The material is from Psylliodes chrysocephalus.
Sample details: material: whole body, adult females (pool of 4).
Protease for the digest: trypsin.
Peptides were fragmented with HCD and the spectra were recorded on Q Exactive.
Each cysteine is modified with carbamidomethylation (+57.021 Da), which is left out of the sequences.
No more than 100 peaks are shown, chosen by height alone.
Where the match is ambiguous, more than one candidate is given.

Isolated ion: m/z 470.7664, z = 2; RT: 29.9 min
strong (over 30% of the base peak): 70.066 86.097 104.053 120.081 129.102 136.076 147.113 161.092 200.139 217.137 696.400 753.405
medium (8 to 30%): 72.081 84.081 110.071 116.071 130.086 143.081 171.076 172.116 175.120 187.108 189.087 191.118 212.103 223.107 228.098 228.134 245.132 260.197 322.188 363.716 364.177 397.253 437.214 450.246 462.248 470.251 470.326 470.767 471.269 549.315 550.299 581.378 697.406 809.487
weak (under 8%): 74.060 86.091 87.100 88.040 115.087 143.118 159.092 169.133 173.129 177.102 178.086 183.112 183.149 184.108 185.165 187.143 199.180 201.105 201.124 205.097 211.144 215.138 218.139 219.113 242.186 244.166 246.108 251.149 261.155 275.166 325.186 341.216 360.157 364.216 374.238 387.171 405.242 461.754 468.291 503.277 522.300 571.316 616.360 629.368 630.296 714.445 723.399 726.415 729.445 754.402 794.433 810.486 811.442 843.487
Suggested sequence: MLDLAHIK
Certainty: 99%
Other possibilities: none close
Mods: none
Chemical formula: C42H73N11O11S
Monoisotopic mass: 939.5212 Da
Error: -3.1 ppm
Matched intensity: 43%
Bond coverage: 7 of 7
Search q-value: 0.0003
From protein: ATP-binding cassette sub-family E member 1 (PSYICH_LOCUS8465, A0A9P0CXC8)
Residues: 211-218
Taxon: Psylliodes chrysocephalus
Observed mass: 939.518 Da
Fragment annotation: y(1) +K (147.113), y(2) +I (260.197), y(3) +H (397.253), y(4) +A (468.291), y(5) +L (581.378), y(6) +D (696.400), y(7) +L (809.487), y(7)^2+ (405.242), b(2) +ML (245.132), b(3) +D (360.157), b(7) (794.433), y(1)-H2O (129.102), y(1)-NH3 (130.086), y(2)-H2O (242.186), a(2) (217.137), prec-H2O^2+ (461.754), prec-NH3^2+ (462.248), prec^2+ (470.767), internal LAH (322.188), internal DLAH (437.214), K-NH3 immonium (84.081), L/I immonium (86.097), D immonium (88.040), M immonium (104.053), H immonium (110.071), L/I immonium isotope (87.100), a(2) isotope (218.139), prec^2+ isotope (471.269), y(6) isotope (697.406), y(7) isotope (810.486)